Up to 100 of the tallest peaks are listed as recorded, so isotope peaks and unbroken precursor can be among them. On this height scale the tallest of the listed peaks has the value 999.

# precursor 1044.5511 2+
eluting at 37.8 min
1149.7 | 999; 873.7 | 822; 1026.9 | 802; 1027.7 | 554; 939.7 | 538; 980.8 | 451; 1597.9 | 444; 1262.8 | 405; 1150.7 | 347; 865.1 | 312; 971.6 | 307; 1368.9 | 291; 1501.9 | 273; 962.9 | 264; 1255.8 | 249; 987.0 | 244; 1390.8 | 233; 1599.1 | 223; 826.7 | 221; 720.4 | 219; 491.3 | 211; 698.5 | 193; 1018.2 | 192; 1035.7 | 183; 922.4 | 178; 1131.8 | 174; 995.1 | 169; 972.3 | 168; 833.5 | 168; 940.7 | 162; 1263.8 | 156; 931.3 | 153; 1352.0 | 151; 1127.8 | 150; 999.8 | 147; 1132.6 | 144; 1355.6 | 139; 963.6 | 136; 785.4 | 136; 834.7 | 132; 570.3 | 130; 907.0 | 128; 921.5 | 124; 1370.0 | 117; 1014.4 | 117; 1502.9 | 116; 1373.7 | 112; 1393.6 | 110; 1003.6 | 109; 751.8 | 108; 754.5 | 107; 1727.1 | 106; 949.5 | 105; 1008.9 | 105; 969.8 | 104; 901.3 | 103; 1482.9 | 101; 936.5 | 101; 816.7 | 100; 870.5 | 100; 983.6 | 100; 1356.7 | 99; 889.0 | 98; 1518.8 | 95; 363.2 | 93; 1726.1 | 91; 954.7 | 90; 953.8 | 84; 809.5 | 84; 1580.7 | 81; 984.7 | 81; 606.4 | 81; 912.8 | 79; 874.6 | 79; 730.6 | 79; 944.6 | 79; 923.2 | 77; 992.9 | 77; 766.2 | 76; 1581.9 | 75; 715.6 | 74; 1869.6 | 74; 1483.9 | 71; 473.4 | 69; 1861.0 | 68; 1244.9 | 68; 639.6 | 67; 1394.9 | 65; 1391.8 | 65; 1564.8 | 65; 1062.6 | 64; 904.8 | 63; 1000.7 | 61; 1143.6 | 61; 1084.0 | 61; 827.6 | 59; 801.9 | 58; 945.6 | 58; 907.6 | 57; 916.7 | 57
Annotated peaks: y3 +SEK (363.2) | y4 +K (491.3) | y5 +D (606.4) | y6 +N (720.4) | y7 +I (833.5) | y9 +TQ (1062.6) | y10 +S (1149.7) | y11 +I (1262.8) | y12 +Q (1390.8) | y13 +Q (1518.8) | y14++ +L (816.7) | y15++ +N (873.7) | y16 +D (1861.0) | y16++ (931.3) | y17++ +K (995.1) | b5 (570.3) | b6 +Q (698.5) | b7 +Q (826.7) | b8 +I (939.7) | b10 +ST (1127.8) | b11 +Q (1255.8) | b12 +I (1368.9) | b13 +N (1482.9) | b14 +D (1597.9) | b15 +K (1726.1) | b17++ +SE (971.6) | y4-H2O (473.4) | y8-NH3 (944.6) | y13-NH3 (1501.9) | b7-NH3 (809.5) | precursor-H2O++ (1035.7) | b7 iso1 (827.6) | b8 iso1 (940.7) | y8-NH3 iso1 (945.6) | y10 iso1 (1150.7) | y11 iso1 (1263.8) | b12 iso1 (1370.0) | y12 iso1 (1391.8) | b13 iso1 (1483.9) | y13-NH3 iso1 (1502.9) | b15 iso1 (1727.1)
Hits:
  VKDNLQQISTQINDKSEK (confidence 0.99)
Modifications: none | Theoretical neutral mass: 2087.0859 Da | Precursor mass error: +0.9 ppm | Matched intensity: 51% | Bond coverage: 16 of 17 | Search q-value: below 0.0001 | Source protein: Pyridoxal phosphate homeostasis protein (NWMN_1098, A0A0H3K8A7) | Species: Staphylococcus aureus | Neutral mass: 2087.088 Da | Residues the ladder does not order: S16-E17

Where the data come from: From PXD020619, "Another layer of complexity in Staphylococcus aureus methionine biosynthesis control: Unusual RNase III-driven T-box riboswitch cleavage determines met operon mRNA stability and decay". The sample is from Staphylococcus aureus subsp. aureus str. Newman. Sample details: strain: Newman; material: cells; medium: chemically defined medium without methionine; treatment: methionine addition after methionine deprivation; dose: 10 mM methionine; time: 240 min after methionine addition; method: Orbitrap Elite, label-free. Protease for the digest: trypsin. MS2 fragmentation method: CID. Fragments were measured at unit resolution, so match them within 0.5 m/z.